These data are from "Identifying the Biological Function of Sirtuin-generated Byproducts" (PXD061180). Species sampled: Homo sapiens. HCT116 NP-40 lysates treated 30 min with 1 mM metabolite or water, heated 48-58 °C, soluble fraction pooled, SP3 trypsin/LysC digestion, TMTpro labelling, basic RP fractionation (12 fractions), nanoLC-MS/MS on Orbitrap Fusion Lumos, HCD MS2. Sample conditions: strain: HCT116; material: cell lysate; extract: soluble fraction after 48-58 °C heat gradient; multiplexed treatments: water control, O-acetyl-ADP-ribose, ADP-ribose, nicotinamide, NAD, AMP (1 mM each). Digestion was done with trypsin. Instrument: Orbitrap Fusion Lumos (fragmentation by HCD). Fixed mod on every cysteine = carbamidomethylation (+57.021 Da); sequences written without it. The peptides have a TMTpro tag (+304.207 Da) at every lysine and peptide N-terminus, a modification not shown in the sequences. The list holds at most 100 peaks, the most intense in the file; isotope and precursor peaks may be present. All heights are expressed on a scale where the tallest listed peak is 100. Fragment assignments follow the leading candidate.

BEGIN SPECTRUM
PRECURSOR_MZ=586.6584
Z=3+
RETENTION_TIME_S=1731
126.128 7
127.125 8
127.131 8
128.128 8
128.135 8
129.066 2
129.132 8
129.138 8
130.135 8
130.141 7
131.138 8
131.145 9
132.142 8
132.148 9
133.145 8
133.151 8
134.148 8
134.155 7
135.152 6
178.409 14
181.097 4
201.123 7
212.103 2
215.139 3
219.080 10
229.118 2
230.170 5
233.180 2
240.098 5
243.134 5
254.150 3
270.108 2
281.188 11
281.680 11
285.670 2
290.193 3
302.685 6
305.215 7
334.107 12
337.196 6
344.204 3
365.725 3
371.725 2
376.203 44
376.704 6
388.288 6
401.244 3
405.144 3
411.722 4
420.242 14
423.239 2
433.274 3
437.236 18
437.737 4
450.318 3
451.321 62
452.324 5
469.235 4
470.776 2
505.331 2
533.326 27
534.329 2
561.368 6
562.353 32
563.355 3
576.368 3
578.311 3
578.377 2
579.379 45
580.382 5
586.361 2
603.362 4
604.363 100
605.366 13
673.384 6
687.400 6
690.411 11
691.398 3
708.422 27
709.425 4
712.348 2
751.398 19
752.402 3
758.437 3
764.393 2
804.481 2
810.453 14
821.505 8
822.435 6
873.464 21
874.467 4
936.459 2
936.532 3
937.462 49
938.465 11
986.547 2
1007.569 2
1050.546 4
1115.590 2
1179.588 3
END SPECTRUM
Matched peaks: 451.321 y1 +K, 579.379 y2 +Q, 290.193 y2^2, 708.422 y3 +E, 821.505 y4 +L, 936.532 y5 +D, 1007.569 y6 +A, 420.242 b1 +D, 533.326 b2 +L, 604.363 b3 +A, 751.398 b4 +M(ox), 822.435 b5 +A, 937.462 b6 +D, 1050.546 b7 +L, 1179.588 b8 +E, 561.368 y2-18, 562.353 y2-17, 281.680 y2-17^2, 690.411 y3-18, 691.398 y3-17, 804.481 y4-17, 687.400 b4-64, 758.437 b5-64, 873.464 b6-64, 986.547 b7-64, 1115.590 b8-64, 505.331 a2, 576.368 a3, 201.123 DL-28 internal, 215.139 LE-28 internal, 219.080 AM(ox) internal, 229.118 DL internal, 243.134 LE internal, 334.107 M(ox)AD internal, 405.144 AM(ox)AD internal, 305.215 intact tag, 126.128 tag reporter, 127.125 tag reporter, 127.131 tag reporter, 128.128 tag reporter, 128.135 tag reporter, 129.132 tag reporter, 129.138 tag reporter, 130.135 tag reporter, 130.141 tag reporter, 131.138 tag reporter, 131.145 tag reporter, 132.142 tag reporter, 132.148 tag reporter, 133.145 tag reporter, 133.151 tag reporter, 134.148 tag reporter, 134.155 tag reporter, 135.152 tag reporter, 452.324 y1 M+1, 534.329 b2 M+1, 563.355 y2-17 M+1, 580.382 y2 M+1, 605.366 b3 M+1, 709.425 y3 M+1, 752.402 b4 M+1, 874.467 b6-64 M+1, 938.465 b6 M+1
Leading candidate: DLAM(ox)ADLEQK
Match confidence: 99%
Calculated monoisotopic mass: 1756.9526 Da; Precursor error: +0.4 ppm; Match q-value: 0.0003; Protein: TNF receptor-associated factor 2 (TRAF2, Q12933); Position in protein: 332-341